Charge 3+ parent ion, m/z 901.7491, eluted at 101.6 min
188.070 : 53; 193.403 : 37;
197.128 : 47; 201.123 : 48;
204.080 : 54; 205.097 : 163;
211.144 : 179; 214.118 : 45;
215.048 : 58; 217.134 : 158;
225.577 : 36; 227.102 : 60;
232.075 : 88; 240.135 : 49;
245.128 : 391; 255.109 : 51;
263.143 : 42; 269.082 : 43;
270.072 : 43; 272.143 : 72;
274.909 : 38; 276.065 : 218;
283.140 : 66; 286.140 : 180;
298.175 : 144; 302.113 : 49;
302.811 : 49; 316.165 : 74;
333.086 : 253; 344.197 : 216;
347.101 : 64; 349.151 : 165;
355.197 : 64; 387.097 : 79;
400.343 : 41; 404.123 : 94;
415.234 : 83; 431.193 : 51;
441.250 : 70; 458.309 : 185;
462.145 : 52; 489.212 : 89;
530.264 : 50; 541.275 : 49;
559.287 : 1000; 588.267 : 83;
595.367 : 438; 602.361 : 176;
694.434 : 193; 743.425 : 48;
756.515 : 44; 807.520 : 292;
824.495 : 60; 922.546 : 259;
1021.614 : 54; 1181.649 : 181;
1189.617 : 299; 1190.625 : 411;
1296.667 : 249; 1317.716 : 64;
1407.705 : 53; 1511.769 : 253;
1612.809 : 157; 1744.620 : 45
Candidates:
- AC(+57.02)DGIWDC(+57.02)LTSQDC(+57.02)VDLVHLGLR 0.99
Modified residues: carbamidomethylation on C2, carbamidomethylation on C8 and carbamidomethylation on C14
Calculated mass: 2702.2251 Da
Bond coverage: 13 of 22
Protein match: Protein phosphatase 2C homolog 2 (PTC2, P39966)
Taxon: Saccharomyces cerevisiae
Neutral mass: 2702.225 Da
Residues whose order the peaks leave open: A1-C2, I5-L9, S11-Q12, L20-R23
Peak identities: a2 (204.080), b2 (232.075), int. DGI (286.140), int. C(+57.02)DG (333.086), b3 (347.101), b4 (404.123), y4 (458.309), int. WDC(+57.02) (462.145), y5 (595.367), y6 (694.434), y7 (807.520), y8 (922.546), y9 (1021.614), y10 (1181.649), y11 (1296.667), y12-17 (1407.705), y13 (1511.769), y14 (1612.809)

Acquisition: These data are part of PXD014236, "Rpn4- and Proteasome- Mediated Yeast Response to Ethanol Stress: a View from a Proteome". The specimen is from Saccharomyces cerevisiae. Baker's yeast strains (wild type, RPN4 deletion, and reduced-proteasome PRE1 promoter mutant) were exposed briefly to ethanol. The proteomes were compared to see how the ubiquitin-proteasome system and Rpn4 shape the ethanol stress response. Conditions of this sample: medium: YPD. Proteins were subjected to digestion with trypsin. The mass spectrometer was Q Exactive HF.